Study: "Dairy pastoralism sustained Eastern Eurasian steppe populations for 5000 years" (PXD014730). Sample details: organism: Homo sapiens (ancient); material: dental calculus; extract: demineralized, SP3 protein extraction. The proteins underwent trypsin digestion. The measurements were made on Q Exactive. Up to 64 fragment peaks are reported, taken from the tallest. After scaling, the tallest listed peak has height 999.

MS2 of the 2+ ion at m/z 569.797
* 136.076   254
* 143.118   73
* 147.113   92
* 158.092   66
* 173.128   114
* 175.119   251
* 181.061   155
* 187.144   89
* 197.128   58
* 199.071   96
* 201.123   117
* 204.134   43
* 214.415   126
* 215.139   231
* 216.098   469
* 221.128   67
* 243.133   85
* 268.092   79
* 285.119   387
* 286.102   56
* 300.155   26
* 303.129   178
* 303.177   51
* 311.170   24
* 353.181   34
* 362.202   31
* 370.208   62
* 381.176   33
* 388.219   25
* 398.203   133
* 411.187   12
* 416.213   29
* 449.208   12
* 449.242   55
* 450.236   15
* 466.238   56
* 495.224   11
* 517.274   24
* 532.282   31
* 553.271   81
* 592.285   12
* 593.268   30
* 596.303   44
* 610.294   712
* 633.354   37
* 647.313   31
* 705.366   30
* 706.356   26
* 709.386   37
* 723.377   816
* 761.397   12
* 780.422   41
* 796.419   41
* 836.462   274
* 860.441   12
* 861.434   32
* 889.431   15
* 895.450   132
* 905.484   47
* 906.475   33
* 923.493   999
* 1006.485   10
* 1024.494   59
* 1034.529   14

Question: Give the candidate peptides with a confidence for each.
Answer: SQSILGSYGAR (prob. 0.99)

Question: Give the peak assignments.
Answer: [(136.076, "imm(Y)"), (158.092, "y1-NH3+"), (173.128, "int(SI-CO)"), (175.119, "y1+"), (199.071, "b2-NH3+"), (201.123, "int(SI)"), (216.098, "b2+"), (285.119, "b3-H2O+"), (286.102, "b3-NH3+"), (303.129, "b3+"), (303.177, "y3+"), (388.219, "a4+"), (398.203, "b4-H2O+"), (416.213, "b4+"), (466.238, "y4+"), (517.274, "y10-H2O++"), (553.271, "y5+"), (592.285, "y6-H2O+"), (593.268, "y6-NH3+"), (610.294, "y6+"), (705.366, "y7-H2O+"), (706.356, "y7-NH3+"), (723.377, "y7+"), (836.462, "y8+"), (905.484, "y9-H2O+"), (923.493, "y9+"), (1034.529, "y10-NH3+")]

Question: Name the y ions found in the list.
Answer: y1, y3, y4, y5, y6, y7, y8 and y9.

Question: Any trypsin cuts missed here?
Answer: None present.